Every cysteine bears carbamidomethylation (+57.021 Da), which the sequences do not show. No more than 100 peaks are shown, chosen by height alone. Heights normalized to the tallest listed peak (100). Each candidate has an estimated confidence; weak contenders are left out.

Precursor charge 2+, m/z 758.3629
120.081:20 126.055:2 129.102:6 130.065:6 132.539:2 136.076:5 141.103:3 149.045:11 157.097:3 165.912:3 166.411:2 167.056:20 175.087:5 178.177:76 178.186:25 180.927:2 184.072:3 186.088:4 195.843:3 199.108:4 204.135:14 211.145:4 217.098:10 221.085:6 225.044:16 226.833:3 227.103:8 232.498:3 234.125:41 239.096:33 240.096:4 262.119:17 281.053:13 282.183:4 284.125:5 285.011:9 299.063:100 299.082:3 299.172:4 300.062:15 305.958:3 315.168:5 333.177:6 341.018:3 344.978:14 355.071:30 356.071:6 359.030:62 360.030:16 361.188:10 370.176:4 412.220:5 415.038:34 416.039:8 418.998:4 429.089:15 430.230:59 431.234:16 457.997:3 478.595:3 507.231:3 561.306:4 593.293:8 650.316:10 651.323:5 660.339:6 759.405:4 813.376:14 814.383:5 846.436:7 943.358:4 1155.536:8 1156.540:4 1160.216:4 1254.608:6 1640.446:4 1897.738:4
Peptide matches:
#1 NFVDNLYGYPEGK (confidence 0.99)
Elemental formula: C70H98N16O22
Monoisotopic mass: 1514.7042 Da
Explained intensity: 29%
Backbone bonds with an ion: 8 of 12
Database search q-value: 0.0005
Measured neutral mass: 1514.711 Da
Cleavage: one end was not made by the enzyme
Fragment matches:
  204.135 y2 +GK
  333.177 y3 +E
  430.230 y4 +P
  593.293 y5 +Y
  650.316 y6 +G
  813.376 y7 +Y
  1155.536 y10 +DNL
  1254.608 y11 +V
  262.119 b2 +NF
  361.188 b3 +V
  129.102 y1-H2O
  315.168 y3-H2O
  412.220 y4-H2O
  234.125 a2
  284.125 internal-PEG
  120.081 imm(F)
  136.076 imm(Y)
  431.234 y4 13C
  651.323 y6 13C
  814.383 y7 13C
  1156.540 y10 13C

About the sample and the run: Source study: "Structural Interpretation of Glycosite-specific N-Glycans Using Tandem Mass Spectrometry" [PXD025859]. Conditions of this sample: organism: Mus musculus; material: brain; treatment: fucosidase. Digested with trypsin. Instrument and fragmentation method: Orbitrap Fusion Lumos, HCD.